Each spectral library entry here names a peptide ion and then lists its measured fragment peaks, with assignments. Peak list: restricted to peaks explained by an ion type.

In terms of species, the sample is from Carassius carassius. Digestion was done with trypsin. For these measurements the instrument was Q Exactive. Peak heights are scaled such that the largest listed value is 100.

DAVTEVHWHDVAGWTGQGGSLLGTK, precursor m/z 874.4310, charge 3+
159.076 8 a2
159.091 6 immonium W
187.072 26 b2
231.096 3 internal TE
286.141 14 b3
305.181 16 y3
324.142 5 internal HW
418.264 9 y4
498.217 5 b5-H2O
615.294 5 b6
680.819 10 b12²⁺
732.421 52 y8
752.354 8 b7
843.880 7 b15-H2O²⁺
917.503 100 y10
1018.555 74 y11
1075.490 9 b9
1190.521 90 b10
1204.627 8 y12
1261.596 17 a11
1261.652 38 y13
1289.598 31 b11
1332.686 21 y14
1417.644 36 b13
Confidence in the match: very strong

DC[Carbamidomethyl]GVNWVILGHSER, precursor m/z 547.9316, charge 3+
159.092 5 immonium W
175.119 3 y1
248.069 4 a2
258.160 2 internal WV-CO
271.139 5 internal GVN
273.134 10 internal NW-CO
276.065 11 b2
286.155 3 internal WV
301.130 10 internal NW
333.086 5 b3
349.682 3 y6²⁺
391.192 5 y3
400.198 12 internal VNW
528.251 5 y4
585.274 60 y5
655.351 3 y11²⁺
698.354 57 y6
811.444 100 y7
910.509 60 y8
1210.640 11 y10
Confidence in the match: very strong

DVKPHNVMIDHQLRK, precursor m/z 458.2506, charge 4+
187.108 61 a2
226.155 12 internal KP
235.120 17 internal PH
363.213 5 internal KPH
416.301 13 y3
448.233 13 internal PHNV
544.356 35 y4
570.324 11 y9²⁺
577.308 12 b5
681.419 83 y5
691.350 32 b6
790.419 8 b7
796.441 20 y6
909.529 28 y7
1040.568 55 y8
1253.680 20 y10
1390.735 61 y11
1469.765 31 y12-H2O
1487.799 100 y12
1598.865 33 y13-NH3
1615.872 28 y13
Confidence in the match: very strong